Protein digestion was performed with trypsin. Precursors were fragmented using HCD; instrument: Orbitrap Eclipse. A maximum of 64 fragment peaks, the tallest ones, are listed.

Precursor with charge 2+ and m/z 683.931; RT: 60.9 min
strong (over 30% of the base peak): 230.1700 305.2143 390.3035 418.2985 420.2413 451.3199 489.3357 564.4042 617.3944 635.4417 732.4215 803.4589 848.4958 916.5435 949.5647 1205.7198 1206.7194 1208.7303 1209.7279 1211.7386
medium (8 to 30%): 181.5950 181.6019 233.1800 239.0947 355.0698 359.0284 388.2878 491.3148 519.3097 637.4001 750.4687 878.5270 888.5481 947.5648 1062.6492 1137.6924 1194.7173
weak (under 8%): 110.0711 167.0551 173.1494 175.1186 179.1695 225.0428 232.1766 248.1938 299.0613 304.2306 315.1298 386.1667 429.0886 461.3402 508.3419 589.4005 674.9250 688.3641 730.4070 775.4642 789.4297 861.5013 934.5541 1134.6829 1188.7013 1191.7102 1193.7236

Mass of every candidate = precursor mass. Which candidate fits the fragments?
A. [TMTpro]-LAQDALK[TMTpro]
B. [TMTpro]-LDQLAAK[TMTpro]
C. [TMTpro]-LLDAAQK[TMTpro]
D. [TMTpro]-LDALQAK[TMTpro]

A
Tally of matched b and y ions: 12 for A, 4 for B, 4 for C and 4 for D.

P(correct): 0.98
Ion assignments: 451.3199 y1, 564.4042 y2, 635.4417 y3, 750.4687 y4, 878.5270 y5, 949.5647 y6, 418.2985 b1, 489.3357 b2, 617.3944 b3, 732.4215 b4, 803.4589 b5, 916.5435 b6, 861.5013 y5-NH3, 390.3035 a1, 461.3402 a2, 589.4005 a3, 775.4642 a5, 888.5481 a6, 674.9250 precursor-H2O^2, 315.1298 AQD internal, 386.1667 AQDA internal, 305.2143 intact tag